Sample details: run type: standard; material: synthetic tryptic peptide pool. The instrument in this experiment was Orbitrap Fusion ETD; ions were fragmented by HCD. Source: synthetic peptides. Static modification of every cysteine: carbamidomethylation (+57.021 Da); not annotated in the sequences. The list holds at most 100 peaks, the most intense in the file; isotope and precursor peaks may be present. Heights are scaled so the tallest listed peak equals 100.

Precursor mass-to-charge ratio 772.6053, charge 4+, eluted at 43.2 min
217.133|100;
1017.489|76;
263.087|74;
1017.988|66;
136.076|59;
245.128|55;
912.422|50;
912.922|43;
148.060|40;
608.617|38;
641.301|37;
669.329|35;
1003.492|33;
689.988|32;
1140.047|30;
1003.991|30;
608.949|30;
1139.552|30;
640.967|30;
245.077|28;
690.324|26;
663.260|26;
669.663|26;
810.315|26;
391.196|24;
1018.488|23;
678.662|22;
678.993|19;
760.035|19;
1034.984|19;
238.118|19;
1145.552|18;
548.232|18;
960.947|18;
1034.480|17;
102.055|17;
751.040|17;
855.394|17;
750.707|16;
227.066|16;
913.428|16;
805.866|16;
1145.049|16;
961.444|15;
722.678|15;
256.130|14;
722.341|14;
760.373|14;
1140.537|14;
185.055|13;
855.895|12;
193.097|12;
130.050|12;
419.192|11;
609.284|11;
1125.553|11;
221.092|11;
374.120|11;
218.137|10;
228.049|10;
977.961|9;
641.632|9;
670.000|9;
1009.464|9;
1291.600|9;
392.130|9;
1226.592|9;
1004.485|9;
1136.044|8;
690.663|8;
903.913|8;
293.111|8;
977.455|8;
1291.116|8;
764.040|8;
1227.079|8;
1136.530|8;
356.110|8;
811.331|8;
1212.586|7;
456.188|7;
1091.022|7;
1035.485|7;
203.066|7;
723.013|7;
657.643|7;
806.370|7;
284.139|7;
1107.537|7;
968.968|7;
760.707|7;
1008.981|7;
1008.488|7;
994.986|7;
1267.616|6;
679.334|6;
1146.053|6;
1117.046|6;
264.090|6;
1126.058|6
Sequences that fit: {"PFPWGDGNHTLFHNPHVNPLPTGYEDE": "90%"}
Modifications: none
Formula: C142H191N37O42
Explained intensity: 43%
Cleavages seen: 8 of 26
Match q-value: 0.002
Interpreted peaks: 148.060 is y1 | 263.087 is y2 | 392.130 is y3 | 810.315 is y7 | 245.128 is b2 | 977.455 is b17^2 | 1034.480 is b18^2 | 689.988 is b18^3 | 722.341 is b19^3 | 1139.552 is b20^2 | 760.035 is b20^3 | 130.050 is y1-H2O | 245.077 is y2-H2O | 374.120 is y3-H2O | 217.133 is a2 | 238.118 is int PTG-H2O | 256.130 is int PTG | 419.192 is int PTGY | 456.188 is int PWGD | 548.232 is int PTGYE | 663.260 is int PTGYED | 102.055 is imm E | 136.076 is imm Y | 218.137 is a2 iso1 | 264.090 is y2 iso1 | 690.324 is b18^3 iso1 | 690.663 is b18^3 iso2 | 722.678 is b19^3 iso1 | 723.013 is b19^3 iso2 | 760.373 is b20^3 iso1 | 760.707 is b20^3 iso2 | 977.961 is b17^2 iso1 | 1034.984 is b18^2 iso1 | 1035.485 is b18^2 iso2 | 1140.047 is b20^2 iso1